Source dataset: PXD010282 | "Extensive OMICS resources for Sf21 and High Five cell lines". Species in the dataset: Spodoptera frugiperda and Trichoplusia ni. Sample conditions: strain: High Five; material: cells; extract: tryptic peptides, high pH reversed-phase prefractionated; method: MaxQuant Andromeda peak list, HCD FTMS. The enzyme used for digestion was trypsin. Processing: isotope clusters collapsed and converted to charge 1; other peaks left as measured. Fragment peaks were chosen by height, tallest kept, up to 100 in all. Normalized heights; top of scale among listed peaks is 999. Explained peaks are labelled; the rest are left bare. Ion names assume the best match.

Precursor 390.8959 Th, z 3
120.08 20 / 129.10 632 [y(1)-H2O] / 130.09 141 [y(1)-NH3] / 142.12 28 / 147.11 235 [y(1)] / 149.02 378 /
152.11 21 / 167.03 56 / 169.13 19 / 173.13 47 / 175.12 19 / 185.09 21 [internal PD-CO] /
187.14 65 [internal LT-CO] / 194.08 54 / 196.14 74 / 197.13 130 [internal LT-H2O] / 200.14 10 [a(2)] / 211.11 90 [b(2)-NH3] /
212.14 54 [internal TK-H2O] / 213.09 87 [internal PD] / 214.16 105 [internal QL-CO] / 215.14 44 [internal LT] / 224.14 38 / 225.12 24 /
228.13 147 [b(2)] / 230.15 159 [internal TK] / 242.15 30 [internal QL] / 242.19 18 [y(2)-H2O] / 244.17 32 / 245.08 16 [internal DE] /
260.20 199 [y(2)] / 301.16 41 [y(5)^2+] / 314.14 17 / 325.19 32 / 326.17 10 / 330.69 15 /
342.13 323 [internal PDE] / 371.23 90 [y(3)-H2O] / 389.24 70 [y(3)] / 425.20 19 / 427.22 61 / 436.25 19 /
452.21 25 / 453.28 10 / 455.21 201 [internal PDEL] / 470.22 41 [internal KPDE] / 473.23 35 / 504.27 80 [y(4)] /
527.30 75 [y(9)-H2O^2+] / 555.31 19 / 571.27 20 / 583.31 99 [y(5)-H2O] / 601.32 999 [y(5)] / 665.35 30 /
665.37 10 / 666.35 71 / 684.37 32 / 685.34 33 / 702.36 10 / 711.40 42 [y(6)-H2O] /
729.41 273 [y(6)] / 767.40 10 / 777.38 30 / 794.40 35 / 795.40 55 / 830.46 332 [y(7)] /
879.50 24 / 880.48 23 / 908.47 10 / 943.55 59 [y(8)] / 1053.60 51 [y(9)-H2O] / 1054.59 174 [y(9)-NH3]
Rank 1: VQLTKPDELK - 0.99
Modifications: none | Chemical formula: C52H91N13O17 | Theoretical neutral mass: 1169.6656 Da | Matched intensity: 78% | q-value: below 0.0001 | Protein: Glycine cleavage system H protein (LOC113497827, A0A7E5VYH4) | Protein positions: 137-146 | Taxon: Trichoplusia ni | Observed mass: 1169.666 Da | Stretches of unproven order: V1-Q2